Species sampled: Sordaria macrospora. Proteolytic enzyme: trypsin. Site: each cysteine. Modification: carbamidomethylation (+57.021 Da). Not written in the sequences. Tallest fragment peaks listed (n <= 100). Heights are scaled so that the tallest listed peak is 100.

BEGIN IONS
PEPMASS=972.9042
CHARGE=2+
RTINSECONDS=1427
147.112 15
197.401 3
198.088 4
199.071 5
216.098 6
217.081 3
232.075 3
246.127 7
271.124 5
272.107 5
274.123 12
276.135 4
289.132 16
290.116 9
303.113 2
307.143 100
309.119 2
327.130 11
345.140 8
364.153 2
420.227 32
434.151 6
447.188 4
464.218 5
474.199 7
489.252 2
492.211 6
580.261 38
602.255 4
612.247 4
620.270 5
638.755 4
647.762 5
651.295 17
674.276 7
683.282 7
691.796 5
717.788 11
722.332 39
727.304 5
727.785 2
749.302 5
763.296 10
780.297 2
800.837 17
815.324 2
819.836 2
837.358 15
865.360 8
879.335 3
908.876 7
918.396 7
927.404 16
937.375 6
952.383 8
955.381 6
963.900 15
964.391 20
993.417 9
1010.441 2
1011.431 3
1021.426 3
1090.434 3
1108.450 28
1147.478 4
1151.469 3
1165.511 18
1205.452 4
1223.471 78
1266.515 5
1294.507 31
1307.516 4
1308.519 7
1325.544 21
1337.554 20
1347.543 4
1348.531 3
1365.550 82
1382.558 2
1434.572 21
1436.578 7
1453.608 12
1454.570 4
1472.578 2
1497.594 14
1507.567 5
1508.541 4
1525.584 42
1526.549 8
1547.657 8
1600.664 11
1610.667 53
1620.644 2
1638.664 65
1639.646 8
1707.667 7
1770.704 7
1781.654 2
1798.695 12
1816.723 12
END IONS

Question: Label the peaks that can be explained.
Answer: 147.112 is y1 | 198.088 is b3-18 | 199.071 is int(SE-18) | 216.098 is b3 | 217.081 is int(SE) | 232.075 is int(AC) | 246.127 is int(CL-28) | 274.123 is int(CL) | 276.135 is int(FQ) | 289.132 is y2-18 | 290.116 is y2-17 | 303.113 is int(AAC) | 307.143 is y2 | 327.130 is b4-18 | 345.140 is b4 | 364.153 is int(SEF) | 420.227 is y3 | 434.151 is int(CLC) | 464.218 is a5 | 474.199 is b5-18 | 492.211 is b5 | 580.261 is y4 | 602.255 is b6-18 | 612.247 is b11^2 | 620.270 is b6 | 638.755 is b12-18^2 | 647.762 is b12^2 | 651.295 is y5 | 674.276 is b13-18^2 | 683.282 is b13^2 | 722.332 is y6 | 727.304 is y12^2 | 763.296 is b14^2 | 780.297 is b7 | 800.837 is y13^2 | 819.836 is b15^2 | 837.358 is y7 | 865.360 is y14^2 | 908.876 is y15^2 | 937.375 is y16^2 | 952.383 is y8 | 963.900 is precursor-18^2 | 964.391 is precursor-17^2 | 993.417 is b9 | 1090.434 is b10-18 | 1108.450 is b10 | 1165.511 is y10 | 1205.452 is b11-18 | 1223.471 is b11 | 1266.515 is a12 | 1294.507 is b12 | 1307.516 is y11-18 | 1308.519 is y11-17 | 1325.544 is y11 | 1337.554 is a13 | 1347.543 is b13-18 | 1348.531 is b13-17 | 1365.550 is b13 | 1436.578 is y12-17 | 1453.608 is y12 | 1497.594 is a14 | 1507.567 is b14-18 | 1508.541 is b14-17 | 1525.584 is b14 | 1600.664 is y13 | 1610.667 is a15 | 1620.644 is b15-18 | 1638.664 is b15 | 1770.704 is a16 | 1781.654 is b16-17 | 1798.695 is b16 | 1816.723 is y15

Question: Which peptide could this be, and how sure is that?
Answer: AGSEFQCGRDDAACLCK
Probability: 0.99
Next best: nothing close

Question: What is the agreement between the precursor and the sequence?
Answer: We calculate m/z 972.9035, so the error is +0.7 ppm.

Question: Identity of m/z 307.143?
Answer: Ion: y2. m/z: 307.143. Corresponds to the last 2 residues (CK), charge 1+.

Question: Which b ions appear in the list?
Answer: b3, b4, b5, b6, b7, b9, b10, b11, b12, b13, b14, b15 and b16.

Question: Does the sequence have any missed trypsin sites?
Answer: The enzyme failed to cut after R9, giving a count of 1.